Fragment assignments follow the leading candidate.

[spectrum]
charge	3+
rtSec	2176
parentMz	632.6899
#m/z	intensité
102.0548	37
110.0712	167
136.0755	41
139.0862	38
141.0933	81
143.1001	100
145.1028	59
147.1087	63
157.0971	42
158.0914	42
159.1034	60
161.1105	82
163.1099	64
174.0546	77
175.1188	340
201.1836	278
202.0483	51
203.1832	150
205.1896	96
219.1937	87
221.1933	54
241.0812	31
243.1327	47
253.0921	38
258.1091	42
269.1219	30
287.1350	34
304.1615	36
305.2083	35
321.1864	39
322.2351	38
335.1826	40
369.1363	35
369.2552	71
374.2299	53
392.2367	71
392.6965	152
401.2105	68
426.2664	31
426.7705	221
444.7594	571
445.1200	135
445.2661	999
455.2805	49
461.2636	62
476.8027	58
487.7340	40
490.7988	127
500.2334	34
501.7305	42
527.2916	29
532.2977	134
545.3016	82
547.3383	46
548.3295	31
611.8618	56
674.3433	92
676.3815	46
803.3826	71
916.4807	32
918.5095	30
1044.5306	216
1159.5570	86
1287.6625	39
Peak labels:
175.1188,y1
304.1615,y2
545.3016,y4
674.3433,y5
803.3826,y6
916.4807,y7
1044.5306,y9
1159.5570,y10
369.2552,b1^2
426.7705,b2^2
455.2805,b3^2
490.7988,b4^2
547.3383,b5^2
611.8618,b6^2
676.3815,b7^2
158.0914,y1-17
287.1350,y2-17
527.2916,y4-18
500.2334,LEEQ internal
102.0548,Imm-E
305.2083,whole tag
Candidate: (itraq8)-K(itraq8)DGALEEQIER
Conf.: confident, 99%
Modified residues: an iTRAQ 8-plex tag on the N-terminus and an iTRAQ 8-plex tag on K1 | Molecular formula: C67[13C]14H138N22[15N]2O27 | Calculated monoisotopic mass: 1895.0574 Da | Matched intensity: 29% | Bonds covered: 9 of 10 | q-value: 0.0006 | Source protein: Nuclear cap-binding protein subunit 1 (Ncbp1, Q56A27) | Protein positions: 684-694 | Neutral mass: 1895.048 Da | Order not fixed by the main ion series: Q8-I9

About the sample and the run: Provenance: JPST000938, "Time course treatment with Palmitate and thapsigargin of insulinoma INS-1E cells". The sample is from Rattus rattus. Sample details: material: INS-1E insulinoma cells; strain: INS-1E. The protease here was trypsin. How were the spectra acquired? On LTQ Orbitrap Velos, using HCD.